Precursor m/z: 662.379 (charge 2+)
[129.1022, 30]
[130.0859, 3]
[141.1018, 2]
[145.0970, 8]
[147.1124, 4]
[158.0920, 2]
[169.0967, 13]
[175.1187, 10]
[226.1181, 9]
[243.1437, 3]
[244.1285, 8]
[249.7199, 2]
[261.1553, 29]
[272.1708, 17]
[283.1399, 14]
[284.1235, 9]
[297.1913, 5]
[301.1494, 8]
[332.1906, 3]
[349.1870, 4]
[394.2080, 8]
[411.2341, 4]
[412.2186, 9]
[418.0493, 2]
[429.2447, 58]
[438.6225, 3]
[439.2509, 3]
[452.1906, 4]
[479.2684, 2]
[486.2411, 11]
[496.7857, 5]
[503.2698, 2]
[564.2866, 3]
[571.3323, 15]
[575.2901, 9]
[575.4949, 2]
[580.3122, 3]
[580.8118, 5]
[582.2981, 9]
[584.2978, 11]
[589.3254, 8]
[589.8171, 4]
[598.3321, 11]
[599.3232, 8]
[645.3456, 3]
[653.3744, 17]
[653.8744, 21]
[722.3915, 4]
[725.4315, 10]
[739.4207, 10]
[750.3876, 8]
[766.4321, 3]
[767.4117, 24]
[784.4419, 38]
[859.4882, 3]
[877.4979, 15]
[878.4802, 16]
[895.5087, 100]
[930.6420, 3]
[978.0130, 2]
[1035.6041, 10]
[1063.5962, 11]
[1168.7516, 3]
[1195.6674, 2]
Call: QGSGRIPAKPANK (99%)
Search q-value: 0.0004
Assigned peaks: 147.1124 = y1 | 261.1553 = y2 | 332.1906 = y3 | 429.2447 = y4 | 725.4315 = y7 | 486.2411 = b5 | 599.3232 = b6 | 767.4117 = b8 | 895.5087 = b9 | 496.7857 = b10++ | 1063.5962 = b11 | 589.3254 = b12++ | 129.1022 = y1-H2O | 130.0859 = y1-NH3 | 243.1437 = y2-H2O | 244.1285 = y2-NH3 | 411.2341 = y4-H2O | 412.2186 = y4-NH3 | 582.2981 = b6-NH3 | 750.3876 = b8-NH3 | 877.4979 = b9-H2O | 878.4802 = b9-NH3 | 439.2509 = b9-H2O++ | 580.3122 = b12-H2O++ | 580.8118 = b12-NH3++ | 158.0920 = a2 | 571.3323 = a6 | 739.4207 = a8 | 1035.6041 = a11 | 653.3744 = precursor-H2O++ | 141.1018 = int(PA-CO) | 169.0967 = int(PA) | 283.1399 = int(PAN) | 297.1913 = int(PAK) | 653.8744 = precursor-H2O++ isotope

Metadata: The protein sample was treated with trypsin for digestion. The experiment used Orbitrap Fusion as its mass spectrometer.